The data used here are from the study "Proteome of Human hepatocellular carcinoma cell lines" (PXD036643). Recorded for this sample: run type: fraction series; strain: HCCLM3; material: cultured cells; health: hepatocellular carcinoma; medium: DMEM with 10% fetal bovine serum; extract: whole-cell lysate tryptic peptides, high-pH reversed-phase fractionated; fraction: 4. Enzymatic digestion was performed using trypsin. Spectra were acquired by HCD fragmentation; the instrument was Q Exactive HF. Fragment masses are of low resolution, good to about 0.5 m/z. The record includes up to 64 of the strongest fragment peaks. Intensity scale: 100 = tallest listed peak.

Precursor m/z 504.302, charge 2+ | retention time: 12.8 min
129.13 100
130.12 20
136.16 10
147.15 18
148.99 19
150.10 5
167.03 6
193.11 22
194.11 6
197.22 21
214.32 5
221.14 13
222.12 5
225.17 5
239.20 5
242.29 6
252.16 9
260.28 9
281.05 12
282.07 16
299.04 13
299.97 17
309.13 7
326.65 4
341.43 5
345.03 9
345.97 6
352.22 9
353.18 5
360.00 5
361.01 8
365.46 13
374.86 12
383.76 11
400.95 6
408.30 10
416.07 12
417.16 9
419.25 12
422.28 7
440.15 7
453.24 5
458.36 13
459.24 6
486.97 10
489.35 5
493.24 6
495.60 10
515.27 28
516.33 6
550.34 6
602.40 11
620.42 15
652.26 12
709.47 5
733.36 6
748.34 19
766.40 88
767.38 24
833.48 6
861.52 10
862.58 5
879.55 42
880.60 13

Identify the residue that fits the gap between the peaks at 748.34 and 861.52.
Taking the difference yields 113.18, in agreement with leucine or isoleucine (L/I), residue mass 113.08.

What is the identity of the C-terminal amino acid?
K (lysine).

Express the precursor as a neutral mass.
By the relation M = (m/z − 1.00728) × 2, M is 1006.589 Da.

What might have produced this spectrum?
KIGGHGPTLK (99%)

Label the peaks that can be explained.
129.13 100 y1-H2O+
130.12 20 unknown
136.16 10 unknown
147.15 18 y1+
148.99 19 unknown
150.10 5 unknown
167.03 6 unknown
193.11 22 unknown
194.11 6 unknown
197.22 21 unknown
214.32 5 a2+
221.14 13 unknown
222.12 5 unknown
225.17 5 b2-NH3+
239.20 5 unknown
242.29 6 unknown
252.16 9 unknown
260.28 9 y2+
281.05 12 b3-H2O+
282.07 16 b3-NH3+
299.04 13 b3+
299.97 17 unknown
309.13 7 unknown
326.65 4 y6++
341.43 5 unknown
345.03 9 unknown
345.97 6 unknown
352.22 9 unknown
353.18 5 unknown
360.00 5 unknown
361.01 8 y3+
365.46 13 unknown
374.86 12 b8++ or y8-H2O++
383.76 11 y8++
400.95 6 unknown
408.30 10 unknown
416.07 12 unknown
417.16 9 unknown
419.25 12 unknown
422.28 7 unknown
440.15 7 unknown
453.24 5 unknown
458.36 13 y4+
459.24 6 unknown
486.97 10 unknown
489.35 5 unknown
493.24 6 b5+
495.60 10 p-H2O++
515.27 28 y5+
516.33 6 y5+ M+1
550.34 6 b6+
602.40 11 unknown
620.42 15 unknown
652.26 12 y6+
709.47 5 y7+
733.36 6 unknown
748.34 19 b8+
766.40 88 y8+
767.38 24 y8+ M+1
833.48 6 a9+
861.52 10 b9+
862.58 5 unknown
879.55 42 y9+
880.60 13 y9+ M+1

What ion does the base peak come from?
That peak, m/z 129.13, is y1-H2O+: the last residue (K), charge 1+ after loss of water.

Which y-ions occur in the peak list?
y1, y2, y3, y4, y5, y6, y7, y8 and y9.

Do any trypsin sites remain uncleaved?
1 found, after K1.

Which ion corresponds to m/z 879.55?
m/z 879.55 is identified as y9+, representing the last 9 residues (IGGHGPTLK), charge 1+.